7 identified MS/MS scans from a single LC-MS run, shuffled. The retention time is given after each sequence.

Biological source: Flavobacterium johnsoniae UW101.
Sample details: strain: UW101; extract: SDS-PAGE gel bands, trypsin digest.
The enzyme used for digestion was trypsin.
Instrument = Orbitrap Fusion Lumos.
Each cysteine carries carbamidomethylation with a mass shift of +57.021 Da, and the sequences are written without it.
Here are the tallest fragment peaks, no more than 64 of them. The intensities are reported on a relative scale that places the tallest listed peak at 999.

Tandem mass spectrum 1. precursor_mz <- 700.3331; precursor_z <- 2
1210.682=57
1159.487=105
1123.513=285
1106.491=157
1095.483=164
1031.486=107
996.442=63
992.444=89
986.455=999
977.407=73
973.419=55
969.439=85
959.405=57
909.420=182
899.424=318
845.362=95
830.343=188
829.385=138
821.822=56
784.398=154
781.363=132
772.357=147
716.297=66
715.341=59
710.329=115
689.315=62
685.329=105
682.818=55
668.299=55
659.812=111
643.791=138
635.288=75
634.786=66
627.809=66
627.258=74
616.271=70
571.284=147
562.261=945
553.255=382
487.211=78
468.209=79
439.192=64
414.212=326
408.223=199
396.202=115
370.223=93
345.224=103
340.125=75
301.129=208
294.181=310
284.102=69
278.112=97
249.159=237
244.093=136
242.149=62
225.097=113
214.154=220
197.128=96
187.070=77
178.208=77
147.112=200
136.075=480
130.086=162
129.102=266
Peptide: LYHSDVNYNFK, probability 0.99
Peak annotations: {"147.112": "y1", "294.181": "y2", "408.223": "y3", "571.284": "y4", "685.329": "y5", "784.398": "y6", "899.424": "y7", "986.455": "y8", "1123.513": "y9", "562.261": "y9++", "643.791": "y10++", "414.212": "b3", "616.271": "b5", "715.341": "b6", "829.385": "b7", "992.444": "b8", "1106.491": "b9", "129.102": "y1-H2O", "130.086": "y1-NH3", "668.299": "y5-NH3", "553.255": "y9-H2O++", "634.786": "y10-H2O++", "396.202": "b3-H2O", "249.159": "a2", "225.097": "HS internal", "278.112": "NY internal", "301.129": "YH internal", "340.125": "HSD internal", "439.192": "HSDV internal", "136.075": "Y immonium", "635.288": "y10-H2O++ iso1"}
Further peaks fit a co-eluting peptide: QIGEGAAFTGM[+15.9949]M[+15.9949]R [z=2] - b2 242.149, y5 627.258, y7 845.362, y9 973.419, y11 1159.487
Recorded at 28.2 min

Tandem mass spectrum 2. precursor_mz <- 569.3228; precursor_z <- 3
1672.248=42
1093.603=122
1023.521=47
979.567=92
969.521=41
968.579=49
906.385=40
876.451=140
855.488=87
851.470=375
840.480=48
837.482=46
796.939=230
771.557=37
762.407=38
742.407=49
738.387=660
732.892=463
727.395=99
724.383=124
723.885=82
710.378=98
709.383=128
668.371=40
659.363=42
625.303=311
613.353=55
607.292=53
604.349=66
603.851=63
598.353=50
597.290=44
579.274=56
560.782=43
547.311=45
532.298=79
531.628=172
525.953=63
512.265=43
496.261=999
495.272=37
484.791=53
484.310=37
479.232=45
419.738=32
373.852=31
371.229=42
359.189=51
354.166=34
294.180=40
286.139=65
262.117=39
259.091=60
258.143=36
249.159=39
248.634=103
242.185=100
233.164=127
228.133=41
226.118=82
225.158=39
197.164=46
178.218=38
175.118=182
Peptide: IKEELNKLLEPSHR, probability 0.99
Peak annotations: {"175.118": "y1", "496.261": "y4", "248.634": "y4++", "625.303": "y5", "738.387": "y6", "851.470": "y7", "979.567": "y8", "1093.603": "y9", "547.311": "y9++", "603.851": "y10++", "668.371": "y11++", "732.892": "y12++", "796.939": "y13++", "531.628": "y13+++", "242.185": "b2", "371.229": "b3", "613.353": "b5", "727.395": "b6", "855.488": "b7", "968.579": "b8", "484.791": "b8++", "479.232": "y4-NH3", "607.292": "y5-H2O", "659.363": "y11-H2O++", "723.885": "y12-H2O++", "724.383": "y12-NH3++", "225.158": "b2-NH3", "709.383": "b6-H2O", "837.482": "b7-H2O", "419.738": "b7-NH3++", "228.133": "LN internal", "258.143": "KE internal", "259.091": "EE internal", "484.310": "KLLE internal", "604.349": "y10++ iso1"}
Recorded at 27.9 min

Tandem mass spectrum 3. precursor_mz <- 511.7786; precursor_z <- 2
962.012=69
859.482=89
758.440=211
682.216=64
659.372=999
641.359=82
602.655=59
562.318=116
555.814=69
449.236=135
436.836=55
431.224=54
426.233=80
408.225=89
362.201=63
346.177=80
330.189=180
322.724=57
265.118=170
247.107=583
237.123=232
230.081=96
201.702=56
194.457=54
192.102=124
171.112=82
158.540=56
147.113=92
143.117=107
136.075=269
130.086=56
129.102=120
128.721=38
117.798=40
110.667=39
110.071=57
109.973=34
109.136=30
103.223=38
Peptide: YTVPLSQSK, probability 0.99
Peak annotations: {"147.113": "y1", "362.201": "y3", "449.236": "y4", "562.318": "y5", "659.372": "y6", "330.189": "y6++", "758.440": "y7", "859.482": "y8", "265.118": "b2", "129.102": "y1-H2O", "130.086": "y1-NH3", "431.224": "y4-H2O", "641.359": "y6-H2O", "247.107": "b2-H2O", "346.177": "b3-H2O", "237.123": "a2", "426.233": "PLSQ internal", "136.075": "Y immonium"}
Recorded at 28.3 min

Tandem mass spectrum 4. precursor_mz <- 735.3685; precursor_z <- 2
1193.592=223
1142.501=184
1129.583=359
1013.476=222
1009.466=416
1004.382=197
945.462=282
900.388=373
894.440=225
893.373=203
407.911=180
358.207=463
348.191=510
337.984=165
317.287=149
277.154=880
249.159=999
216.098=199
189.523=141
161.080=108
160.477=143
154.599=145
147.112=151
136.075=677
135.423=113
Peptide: IYAIDFIM[+15.9949]EPNK, probability 0.99
Peak annotations: {"147.112": "y1", "358.207": "y3", "894.440": "y7", "1009.466": "y8", "1193.592": "y10", "277.154": "b2", "348.191": "b3", "945.462": "y8-CH4SO", "1129.583": "y10-CH4SO", "249.159": "a2", "136.075": "Y immonium"}
Recorded at 43.5 min

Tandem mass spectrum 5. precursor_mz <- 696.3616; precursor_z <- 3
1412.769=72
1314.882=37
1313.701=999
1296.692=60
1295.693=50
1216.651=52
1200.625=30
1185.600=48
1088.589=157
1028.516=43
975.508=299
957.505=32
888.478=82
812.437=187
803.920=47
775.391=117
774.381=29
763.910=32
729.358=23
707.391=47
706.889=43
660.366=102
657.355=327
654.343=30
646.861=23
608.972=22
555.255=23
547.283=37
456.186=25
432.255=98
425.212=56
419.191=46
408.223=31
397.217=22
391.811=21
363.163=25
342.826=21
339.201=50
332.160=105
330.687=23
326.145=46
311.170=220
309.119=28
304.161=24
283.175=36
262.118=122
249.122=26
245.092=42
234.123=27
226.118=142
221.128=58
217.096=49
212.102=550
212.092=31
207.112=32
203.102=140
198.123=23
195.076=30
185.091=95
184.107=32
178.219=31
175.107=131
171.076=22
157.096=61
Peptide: TTFNPNVPQISLDIDREK, probability 0.99
Peak annotations: {"432.255": "y3", "547.283": "y4", "660.366": "y5", "330.687": "y5++", "775.391": "y6", "888.478": "y7", "975.508": "y8", "1088.589": "y9", "1216.651": "y10", "1313.701": "y11", "657.355": "y11++", "1412.769": "y12", "706.889": "y12++", "763.910": "y13++", "812.437": "y14++", "203.102": "b2", "774.381": "b7", "957.505": "y8-H2O", "1295.693": "y11-H2O", "803.920": "y14-NH3++", "185.091": "b2-H2O", "332.160": "b3-H2O", "175.107": "a2", "184.107": "NP-CO internal", "198.123": "PQ-CO internal", "212.102": "NP internal", "221.128": "TF-CO internal", "226.118": "PQ internal", "234.123": "FN-CO internal", "249.122": "TF internal", "262.118": "FN internal", "311.170": "PNV internal", "326.145": "NPN internal", "339.201": "PQI internal", "363.163": "TFN internal", "408.223": "PNVP internal", "425.212": "NPNV internal", "654.343": "PQISLD internal", "707.391": "y12++ iso1", "1296.692": "y11-H2O iso1"}
Recorded at 40.2 min

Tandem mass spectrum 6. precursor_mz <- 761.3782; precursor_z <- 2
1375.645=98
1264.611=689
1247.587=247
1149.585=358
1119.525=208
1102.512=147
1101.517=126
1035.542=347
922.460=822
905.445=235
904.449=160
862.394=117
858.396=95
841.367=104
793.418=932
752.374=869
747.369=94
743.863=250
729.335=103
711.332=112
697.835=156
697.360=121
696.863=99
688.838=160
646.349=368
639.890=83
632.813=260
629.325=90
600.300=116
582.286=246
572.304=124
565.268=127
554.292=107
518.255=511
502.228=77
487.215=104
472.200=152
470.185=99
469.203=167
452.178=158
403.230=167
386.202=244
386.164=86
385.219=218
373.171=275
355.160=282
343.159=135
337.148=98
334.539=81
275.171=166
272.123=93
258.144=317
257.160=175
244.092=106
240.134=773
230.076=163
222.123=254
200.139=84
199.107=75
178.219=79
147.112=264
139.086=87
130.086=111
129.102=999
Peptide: EKDNLEFKDQQK, probability 0.99
Peak annotations: {"147.112": "y1", "275.171": "y2", "403.230": "y3", "518.255": "y4", "646.349": "y5", "793.418": "y6", "922.460": "y7", "1035.542": "y8", "1149.585": "y9", "1264.611": "y10", "632.813": "y10++", "696.863": "y11++", "258.144": "b2", "373.171": "b3", "487.215": "b4", "600.300": "b5", "729.335": "b6", "1119.525": "b9", "1247.587": "b10", "1375.645": "b11", "129.102": "y1-H2O", "130.086": "y1-NH3", "257.160": "y2-H2O", "385.219": "y3-H2O", "386.202": "y3-NH3", "629.325": "y5-NH3", "904.449": "y7-H2O", "240.134": "b2-H2O", "355.160": "b3-H2O", "469.203": "b4-H2O", "470.185": "b4-NH3", "582.286": "b5-H2O", "711.332": "b6-H2O", "858.396": "b7-H2O", "1101.517": "b9-H2O", "1102.512": "b9-NH3", "572.304": "a5", "752.374": "parent-H2O++", "230.076": "DN internal", "244.092": "DQ internal", "343.159": "DNL internal", "472.200": "DNLE internal", "697.360": "y11++ iso1"}
Recorded at 20.8 min

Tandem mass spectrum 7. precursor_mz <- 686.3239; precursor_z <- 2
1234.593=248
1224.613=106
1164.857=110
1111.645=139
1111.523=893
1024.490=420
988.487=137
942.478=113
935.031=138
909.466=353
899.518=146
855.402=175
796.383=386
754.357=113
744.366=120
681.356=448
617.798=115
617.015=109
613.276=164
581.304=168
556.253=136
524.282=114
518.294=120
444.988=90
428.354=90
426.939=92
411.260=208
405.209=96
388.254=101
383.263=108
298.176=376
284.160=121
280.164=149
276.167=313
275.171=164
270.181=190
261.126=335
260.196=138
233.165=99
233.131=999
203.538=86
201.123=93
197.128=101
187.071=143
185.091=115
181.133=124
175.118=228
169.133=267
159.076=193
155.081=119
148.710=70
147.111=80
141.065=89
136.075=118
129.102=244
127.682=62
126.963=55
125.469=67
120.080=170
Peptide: M[+15.9949]LSDLDYLETR, probability 0.99
Peak annotations: {"175.118": "y1", "276.167": "y2", "405.209": "y3", "518.294": "y4", "681.356": "y5", "796.383": "y6", "909.466": "y7", "1024.490": "y8", "1111.523": "y9", "1224.613": "y10", "261.126": "b2", "197.128": "b2-CH4SO", "284.160": "b3-CH4SO", "233.131": "a2", "201.123": "LS internal", "136.075": "Y immonium"}
Recorded at 39.3 min